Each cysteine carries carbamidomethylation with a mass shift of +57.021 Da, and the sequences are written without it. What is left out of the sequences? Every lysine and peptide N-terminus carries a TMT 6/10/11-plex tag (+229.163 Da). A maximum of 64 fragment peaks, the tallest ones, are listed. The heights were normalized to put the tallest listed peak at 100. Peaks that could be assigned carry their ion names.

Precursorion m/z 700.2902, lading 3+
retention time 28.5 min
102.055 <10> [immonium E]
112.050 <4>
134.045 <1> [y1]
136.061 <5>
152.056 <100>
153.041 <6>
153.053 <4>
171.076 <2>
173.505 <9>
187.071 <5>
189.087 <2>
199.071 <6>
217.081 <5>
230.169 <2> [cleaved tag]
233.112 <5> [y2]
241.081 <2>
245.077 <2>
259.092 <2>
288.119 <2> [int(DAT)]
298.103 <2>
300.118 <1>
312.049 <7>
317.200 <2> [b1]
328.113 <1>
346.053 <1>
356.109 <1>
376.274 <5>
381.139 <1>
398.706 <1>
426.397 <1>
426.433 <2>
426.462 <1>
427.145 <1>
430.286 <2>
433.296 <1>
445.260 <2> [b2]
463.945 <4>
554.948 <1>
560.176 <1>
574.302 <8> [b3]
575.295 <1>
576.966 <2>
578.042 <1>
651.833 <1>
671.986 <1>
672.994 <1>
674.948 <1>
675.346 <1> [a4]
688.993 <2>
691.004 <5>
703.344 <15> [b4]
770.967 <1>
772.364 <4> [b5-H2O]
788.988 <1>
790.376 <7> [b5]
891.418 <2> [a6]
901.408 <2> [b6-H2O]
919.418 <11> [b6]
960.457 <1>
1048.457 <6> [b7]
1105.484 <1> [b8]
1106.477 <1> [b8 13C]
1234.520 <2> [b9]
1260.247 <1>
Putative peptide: SQEESEEGEEDATSEVD 0.99
Mods: only the fixed ones | Elemental formula: C79[13C]4H128N19[15N]O43 | Calculated monoisotopic mass: 2097.8549 Da | Error: -2.9 ppm | Explained intensity: 29% | Bonds covered: 11 of 16 | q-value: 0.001 | Taxon: Homo sapiens | Stretches of unproven order: E10-E15

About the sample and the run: The sample is from Homo sapiens. Recorded for this sample: material: pituitary tumour tissue; clinical group: non-functioning pituitary tumour; extract: TiO2 phosphopeptide enrichment; tmt channels: non-invasive/non-recurrent (126), invasive (127, 129), recurrent (130); fraction: bRPLC fraction 4. The proteins were cleaved with trypsin. Data were collected with HCD fragmentation on LTQ Orbitrap.